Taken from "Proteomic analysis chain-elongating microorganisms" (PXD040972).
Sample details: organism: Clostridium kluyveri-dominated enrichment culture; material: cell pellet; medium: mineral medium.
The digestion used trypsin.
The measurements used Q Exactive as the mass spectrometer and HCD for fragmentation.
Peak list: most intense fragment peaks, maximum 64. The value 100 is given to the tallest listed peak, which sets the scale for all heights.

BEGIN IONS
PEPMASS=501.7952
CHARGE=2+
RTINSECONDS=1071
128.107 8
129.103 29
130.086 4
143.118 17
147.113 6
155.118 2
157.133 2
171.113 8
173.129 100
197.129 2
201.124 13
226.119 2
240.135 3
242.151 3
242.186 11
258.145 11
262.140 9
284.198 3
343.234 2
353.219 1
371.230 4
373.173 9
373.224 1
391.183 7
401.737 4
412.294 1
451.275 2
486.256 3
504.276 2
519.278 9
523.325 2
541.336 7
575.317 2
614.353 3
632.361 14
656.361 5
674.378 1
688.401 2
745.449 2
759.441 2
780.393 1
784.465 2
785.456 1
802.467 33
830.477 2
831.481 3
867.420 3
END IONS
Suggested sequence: TVGILKEDK, very strong
Modified residues: none; Calculated mass: 1001.5757 Da; Neutral mass: 1001.576 Da; Order not shown by the fragments: none
Fragment ions: 147.113 [y1]; 262.140 [y2]; 391.183 [y3]; 519.278 [y4]; 632.361 [y5]; 745.449 [y6]; 373.224 [y6²⁺]; 802.467 [y7]; 401.737 [y7²⁺]; 451.275 [y8²⁺]; 201.124 [b2]; 258.145 [b3]; 371.230 [b4]; 129.103 [y1-H2O]; 130.086 [y1-NH3]; 373.173 [y3-H2O]; 614.353 [y5-H2O]; 240.135 [b3-H2O]; 353.219 [b4-H2O]; 173.129 [a2]; 343.234 [a4]; 143.118 [internal GI-CO]; 171.113 [internal GI]; 242.186 [internal LK]; 284.198 [internal GIL]; 412.294 [internal GILK]; 486.256 [internal LKED]